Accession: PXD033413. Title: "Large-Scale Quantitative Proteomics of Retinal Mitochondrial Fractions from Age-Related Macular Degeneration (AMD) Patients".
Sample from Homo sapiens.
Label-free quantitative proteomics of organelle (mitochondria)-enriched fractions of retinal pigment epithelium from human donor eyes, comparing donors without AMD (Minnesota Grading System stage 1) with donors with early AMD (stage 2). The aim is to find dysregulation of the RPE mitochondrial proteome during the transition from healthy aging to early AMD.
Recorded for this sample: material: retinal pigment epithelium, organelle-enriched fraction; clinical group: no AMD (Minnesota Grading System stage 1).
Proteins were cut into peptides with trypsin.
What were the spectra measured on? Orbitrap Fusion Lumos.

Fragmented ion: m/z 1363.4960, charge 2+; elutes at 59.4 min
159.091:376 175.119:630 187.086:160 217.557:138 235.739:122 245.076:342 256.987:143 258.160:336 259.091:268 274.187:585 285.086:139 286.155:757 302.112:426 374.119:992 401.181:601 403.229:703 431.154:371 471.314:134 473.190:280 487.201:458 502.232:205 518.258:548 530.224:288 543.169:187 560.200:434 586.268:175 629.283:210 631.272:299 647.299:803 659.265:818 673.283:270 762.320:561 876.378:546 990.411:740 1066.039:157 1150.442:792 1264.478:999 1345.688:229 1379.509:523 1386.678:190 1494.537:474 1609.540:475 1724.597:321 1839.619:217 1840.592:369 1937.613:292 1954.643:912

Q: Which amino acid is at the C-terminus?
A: R (arginine).

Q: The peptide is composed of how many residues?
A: Length: 22 residues.

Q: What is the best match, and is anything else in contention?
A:
1. VWDEEIDDDDDDNC(cam)NNDEDEVR (0.99)

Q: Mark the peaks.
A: 159.091 imm. W; 175.119 y1; 245.076 DE internal; 258.160 a2; 259.091 EE internal; 274.187 y2; 286.155 b2; 302.112 WD internal; 374.119 DEE internal; 401.181 b3; 403.229 y3; 431.154 WDE internal; 473.190 EIDD internal; 487.201 DEEI internal; 502.232 a4; 518.258 y4; 530.224 b4; 560.200 WDEE internal; 629.283 y5-18; 631.272 a5; 647.299 y5; 659.265 b5; 762.320 y6; 990.411 y8; 1150.442 y9; 1264.478 y10; 1379.509 y11; 1494.537 y12; 1724.597 y14; 1839.619 y15; 1937.613 y16-17; 1954.643 y16

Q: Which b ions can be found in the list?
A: b2, b3, b4 and b5.

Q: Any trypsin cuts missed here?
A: No site was missed.

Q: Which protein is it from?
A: Ermin (ERMN, Q8TAM6), residues 181 to 202.

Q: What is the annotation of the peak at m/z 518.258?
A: The signal at m/z 518.258 corresponds to y4, namely the last 4 residues (DEVR), charge 1+.